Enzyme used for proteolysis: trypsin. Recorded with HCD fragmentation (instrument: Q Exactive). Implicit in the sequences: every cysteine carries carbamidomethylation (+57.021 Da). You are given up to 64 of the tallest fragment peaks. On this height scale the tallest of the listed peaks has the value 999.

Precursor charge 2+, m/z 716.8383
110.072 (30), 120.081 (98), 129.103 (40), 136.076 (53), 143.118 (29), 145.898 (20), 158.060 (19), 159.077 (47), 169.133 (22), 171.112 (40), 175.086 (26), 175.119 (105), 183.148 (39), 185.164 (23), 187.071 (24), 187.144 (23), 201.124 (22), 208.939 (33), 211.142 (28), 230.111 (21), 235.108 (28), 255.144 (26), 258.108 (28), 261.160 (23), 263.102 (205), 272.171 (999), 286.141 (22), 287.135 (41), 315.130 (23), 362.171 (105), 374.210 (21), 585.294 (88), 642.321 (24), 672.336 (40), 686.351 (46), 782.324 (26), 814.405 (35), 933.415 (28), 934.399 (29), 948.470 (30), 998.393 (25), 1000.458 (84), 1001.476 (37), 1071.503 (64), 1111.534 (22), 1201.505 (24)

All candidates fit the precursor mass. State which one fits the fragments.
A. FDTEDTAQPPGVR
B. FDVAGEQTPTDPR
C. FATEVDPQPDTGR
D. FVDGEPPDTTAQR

FDVAGEQTPTDPR, labeled B.

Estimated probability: 99%
Labelled peaks: 175.119 y1 | 272.171 y2 | 585.294 y5 | 686.351 y6 | 814.405 y7 | 1000.458 y9 | 1071.503 y10 | 263.102 b2 | 362.171 b3 | 255.144 y2-NH3 | 235.108 a2 | 143.118 int. VA-CO | 159.077 int. GE-CO | 171.112 int. VA | 187.071 int. GE | 230.111 int. QT | 258.108 int. EQ | 286.141 int. DVA | 315.130 int. GEQ | 120.081 immonium F